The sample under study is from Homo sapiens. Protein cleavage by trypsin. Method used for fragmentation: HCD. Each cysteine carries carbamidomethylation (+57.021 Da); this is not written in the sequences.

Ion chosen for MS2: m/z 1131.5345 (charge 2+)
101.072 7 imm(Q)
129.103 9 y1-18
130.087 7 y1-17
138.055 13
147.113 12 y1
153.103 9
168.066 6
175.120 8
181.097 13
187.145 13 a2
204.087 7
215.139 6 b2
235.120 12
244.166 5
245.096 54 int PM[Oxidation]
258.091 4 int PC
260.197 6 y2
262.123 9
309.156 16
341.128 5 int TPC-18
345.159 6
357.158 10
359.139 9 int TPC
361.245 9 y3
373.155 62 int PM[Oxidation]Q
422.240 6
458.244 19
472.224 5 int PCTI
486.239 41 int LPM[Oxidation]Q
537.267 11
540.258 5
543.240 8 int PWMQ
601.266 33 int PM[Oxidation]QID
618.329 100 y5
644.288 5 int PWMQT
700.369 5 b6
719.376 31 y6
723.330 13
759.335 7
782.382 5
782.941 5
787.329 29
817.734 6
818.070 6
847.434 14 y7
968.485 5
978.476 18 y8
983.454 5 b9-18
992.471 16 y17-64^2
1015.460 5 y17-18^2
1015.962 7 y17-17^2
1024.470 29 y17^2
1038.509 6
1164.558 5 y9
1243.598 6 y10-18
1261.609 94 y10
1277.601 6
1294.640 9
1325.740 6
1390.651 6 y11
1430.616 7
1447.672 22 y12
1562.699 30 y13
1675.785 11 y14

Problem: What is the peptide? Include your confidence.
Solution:
#1 TLPM[Oxidation]QIDGEPWMQTPCTIK (0.99)

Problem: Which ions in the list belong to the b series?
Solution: b2 and b6.

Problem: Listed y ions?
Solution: y1, y2, y3, y5, y6, y7, y8, y9, y10, y11, y12, y13, y14 and y17.

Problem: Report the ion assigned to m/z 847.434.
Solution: Assignment for m/z 847.434: y7, i.e. the last 7 residues (QTPCTIK), charge 1+.

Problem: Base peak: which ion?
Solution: m/z 618.329: y5, the last 5 residues (PCTIK), charge 1+.